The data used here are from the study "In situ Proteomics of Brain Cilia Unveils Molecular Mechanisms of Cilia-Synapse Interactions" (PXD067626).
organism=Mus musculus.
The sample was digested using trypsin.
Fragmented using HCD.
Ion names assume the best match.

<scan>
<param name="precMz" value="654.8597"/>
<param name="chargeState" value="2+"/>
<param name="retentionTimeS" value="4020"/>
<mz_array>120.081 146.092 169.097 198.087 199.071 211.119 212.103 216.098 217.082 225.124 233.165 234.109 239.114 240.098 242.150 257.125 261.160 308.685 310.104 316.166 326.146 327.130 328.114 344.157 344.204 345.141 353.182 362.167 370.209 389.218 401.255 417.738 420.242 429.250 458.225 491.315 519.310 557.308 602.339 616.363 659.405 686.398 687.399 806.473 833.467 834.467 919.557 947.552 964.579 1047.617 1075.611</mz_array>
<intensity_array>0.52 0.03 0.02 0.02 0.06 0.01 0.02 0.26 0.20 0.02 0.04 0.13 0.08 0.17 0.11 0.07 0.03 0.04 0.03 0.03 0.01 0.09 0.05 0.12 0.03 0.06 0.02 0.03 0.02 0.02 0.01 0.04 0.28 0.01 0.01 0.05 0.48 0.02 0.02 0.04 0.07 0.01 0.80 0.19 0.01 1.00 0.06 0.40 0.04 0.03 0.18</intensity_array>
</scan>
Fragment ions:
ion	m/z
y2 +QS	234.109
y3 +Q	362.167
b1 +(tmtpro)-D	420.242
b2 +V	519.310
b3 +P	616.363
b4 +A	687.399
b5 +F	834.467
b6 +L	947.552
b7 +Q	1075.611
y2-H2O	216.098
y2-NH3	217.082
y3-H2O	344.157
y3-NH3	345.141
y4-NH3	458.225
a2	491.315
a4	659.405
a5	806.473
a6	919.557
a7	1047.617
int(PA)	169.097
int(FL-CO)	233.165
int(LQ)	242.150
int(QQ)	257.125
int(FL)	261.160
int(PAF)	316.166
int(LQQ)	370.209
int(FLQ)	389.218
int(PAFL)	429.250
int(PAFLQ)	557.308
imm(F)	120.081
Leading candidate: (tmtpro)-DVPAFLQQS
Est. probability: 99%
Runners-up: none close
Elemental formula: C53[13C]7H94N12[15N]2O18
Theoretical neutral mass: 1307.7046 Da
Precursor error: +0.2 ppm
Bonds covered: 7 of 8
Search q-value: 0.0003
Protein match: 26S proteasome non-ATPase regulatory subunit 13 (Psmd13, Q9WVJ2)
Protein positions: 3-11
Observed mass: 1307.705 Da